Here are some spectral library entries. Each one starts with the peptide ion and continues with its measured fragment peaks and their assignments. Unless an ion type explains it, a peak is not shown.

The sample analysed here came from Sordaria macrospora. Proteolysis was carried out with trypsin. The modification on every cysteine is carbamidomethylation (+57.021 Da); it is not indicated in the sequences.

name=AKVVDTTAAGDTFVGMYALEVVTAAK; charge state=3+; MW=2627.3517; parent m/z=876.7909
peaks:
201.12	7 = y2-NH3
217.08	7 = internal DT
218.15	16 = y2
244.09	10 = internal AGD
289.19	10 = y3
327.24	18 = internal KVV
390.23	31 = y4
489.30	20 = y5
513.30	7 = b5
588.37	23 = y6
717.42	34 = y7
768.42	7 = b8-H2O
830.50	58 = y8
857.46	15 = b9
901.53	83 = y9
1029.52	11 = b11
1064.60	73 = y10
1112.55	21 = b12-H2O
1130.56	35 = b12
1195.63	12 = y11
1252.66	100 = y12
1277.64	21 = b13
1351.71	10 = y13
1498.79	8 = y14
Posterior probability: 0.99